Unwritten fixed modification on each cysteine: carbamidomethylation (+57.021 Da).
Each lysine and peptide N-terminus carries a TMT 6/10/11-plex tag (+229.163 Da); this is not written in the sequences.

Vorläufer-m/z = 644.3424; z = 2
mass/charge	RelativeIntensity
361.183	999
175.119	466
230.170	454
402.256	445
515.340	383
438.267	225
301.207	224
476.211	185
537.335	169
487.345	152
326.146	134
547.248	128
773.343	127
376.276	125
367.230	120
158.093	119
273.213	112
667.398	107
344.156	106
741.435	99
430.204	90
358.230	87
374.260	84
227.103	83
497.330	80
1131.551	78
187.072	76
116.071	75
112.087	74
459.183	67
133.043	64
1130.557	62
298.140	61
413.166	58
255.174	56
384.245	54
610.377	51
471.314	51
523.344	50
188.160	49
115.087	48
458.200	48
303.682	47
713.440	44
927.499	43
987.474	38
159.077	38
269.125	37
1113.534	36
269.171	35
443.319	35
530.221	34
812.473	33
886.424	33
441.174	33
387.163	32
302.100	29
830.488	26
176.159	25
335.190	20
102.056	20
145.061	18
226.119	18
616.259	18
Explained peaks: 175.12 is y1 +R, 361.18 is y3 +GE, 476.21 is y4 +D, 547.25 is y5 +A, 773.34 is y7 +PE, 886.42 is y8 +L, 987.47 is y9 +T, 301.21 is b1 +A, 402.26 is b2 +T, 515.34 is b3 +L, 741.44 is b5 +PE, 812.47 is b6 +A, 927.50 is b7 +D, 158.09 is y1-NH3, 344.16 is y3-NH3, 458.20 is y4-H2O, 459.18 is y4-NH3, 530.22 is y5-NH3, 384.25 is b2-H2O, 497.33 is b3-H2O, 273.21 is a1, 374.26 is a2, 487.35 is a3, 713.44 is a5, 159.08 is int AD-CO, 187.07 is int AD, 227.10 is int PE, 298.14 is int PEA, 302.10 is int DGE, 413.17 is int PEAD, 102.06 is imm. E, 112.09 is imm. R-NH3, 230.17 is cleaved tag
Possible peptides:
* ATLPEADGER (confidence 0.99)
Molecular formula: C51[13C]4H91N14[15N]O20; Precursor mass error: +2.6 ppm; Protein: Alpha-actinin-2 (Actn2, Q9JI91); Protein positions: 563-572; Protein's organism: Mus musculus

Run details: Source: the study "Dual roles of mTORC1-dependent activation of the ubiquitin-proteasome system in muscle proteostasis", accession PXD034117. The sample originates from Mus musculus. The sample: material: skeletal muscle. Digested with trypsin. Spectra from Q Exactive HF.